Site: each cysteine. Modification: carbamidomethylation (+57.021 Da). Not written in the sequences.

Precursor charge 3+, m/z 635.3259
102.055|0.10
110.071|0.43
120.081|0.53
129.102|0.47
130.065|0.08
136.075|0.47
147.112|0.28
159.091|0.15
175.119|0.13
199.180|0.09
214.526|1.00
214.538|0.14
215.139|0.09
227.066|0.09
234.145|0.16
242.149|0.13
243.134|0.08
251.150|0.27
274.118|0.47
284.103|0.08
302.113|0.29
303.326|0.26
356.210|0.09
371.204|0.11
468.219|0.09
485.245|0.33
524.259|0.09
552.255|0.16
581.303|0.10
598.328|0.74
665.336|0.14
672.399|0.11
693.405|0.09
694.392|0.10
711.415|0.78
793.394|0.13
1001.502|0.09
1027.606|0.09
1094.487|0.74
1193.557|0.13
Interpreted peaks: 102.055: imm. E | 110.071: imm. H | 129.102: y1-H2O | 147.112: y1 | 159.091: imm. W | 234.145: y2 | 242.149: int(LQ) | 251.150: int(LH) | 274.118: a2 | 284.103: b2-H2O | 302.113: b2 | 356.210: y6^2+ | 371.204: y3 | 468.219: y4-NH3 | 485.245: y4 | 524.259: a4 | 552.255: b4 | 581.303: y5-NH3 | 598.328: y5 | 665.336: b5 | 693.405: y6-H2O | 694.392: y6-NH3 | 711.415: y6 | 793.394: b6 | 1094.487: b9 | 1193.557: b10
Call: DWLHLQEDGVIINHSK
Match confidence: 98%
Elemental formula: C85H130N24O26 | Monoisotopic mass: 1902.9588 Da | Neutral mass: 1902.956 Da | Residues the ladder does not order: D1-W2, L3-H4, E7-G9

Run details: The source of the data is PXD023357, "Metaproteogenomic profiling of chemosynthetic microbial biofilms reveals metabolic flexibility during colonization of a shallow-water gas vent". Sample conditions: organism: microbial mat metagenome (Epsilon- and Gammaproteobacteria); material: filamentous microbial biofilm; setting: shallow-water marine gas vent, about 3 m depth; extract: total protein, Laemmli buffer and urea, in-gel trypsin digest; method: label-free nanoLC-MS/MS, C18, Q Exactive HF, data-dependent acquisition. Cleaved with trypsin.